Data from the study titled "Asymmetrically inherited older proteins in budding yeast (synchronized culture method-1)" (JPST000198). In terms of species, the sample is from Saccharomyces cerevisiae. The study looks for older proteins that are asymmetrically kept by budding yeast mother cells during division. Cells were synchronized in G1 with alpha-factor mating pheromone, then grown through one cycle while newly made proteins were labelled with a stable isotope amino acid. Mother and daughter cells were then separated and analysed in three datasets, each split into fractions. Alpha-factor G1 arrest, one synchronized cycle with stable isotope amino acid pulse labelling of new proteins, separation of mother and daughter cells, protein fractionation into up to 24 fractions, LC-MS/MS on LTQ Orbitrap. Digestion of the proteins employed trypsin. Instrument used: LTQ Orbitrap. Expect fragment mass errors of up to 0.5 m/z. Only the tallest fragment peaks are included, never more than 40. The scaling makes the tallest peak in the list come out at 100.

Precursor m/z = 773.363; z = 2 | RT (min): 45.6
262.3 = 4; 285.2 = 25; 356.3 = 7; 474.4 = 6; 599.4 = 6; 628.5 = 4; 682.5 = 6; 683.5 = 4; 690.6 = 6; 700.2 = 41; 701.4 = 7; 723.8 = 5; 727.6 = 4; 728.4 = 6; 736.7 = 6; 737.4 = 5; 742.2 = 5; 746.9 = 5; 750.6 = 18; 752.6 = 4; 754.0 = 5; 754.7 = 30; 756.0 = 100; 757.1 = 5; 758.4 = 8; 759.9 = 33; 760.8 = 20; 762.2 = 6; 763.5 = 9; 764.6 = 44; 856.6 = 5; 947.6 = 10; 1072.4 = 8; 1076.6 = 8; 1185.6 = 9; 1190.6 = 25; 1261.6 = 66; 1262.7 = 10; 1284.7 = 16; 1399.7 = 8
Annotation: 262.3 = y2; 285.2 = b2; 356.3 = b3; 599.4 = b5; 690.6 = y6; 700.2 = y12^2; 728.4 = b6; 764.6 = precursor-18^2; 856.6 = b7; 947.6 = y8; 1072.4 = b9; 1076.6 = y9; 1185.6 = b10; 1190.6 = y10; 1261.6 = y11; 1262.7 = y11 isotope; 1284.7 = b11; 1399.7 = b12
ID: FHANEEQSELVDK
Estimated confidence: 99%
Modifications: none | Explained intensity: 51% | Bond coverage: 11 of 12 | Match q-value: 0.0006 | Protein's organism: Saccharomyces cerevisiae | Measured neutral mass: 1544.711 Da | Residues whose order the peaks leave open: S8-E9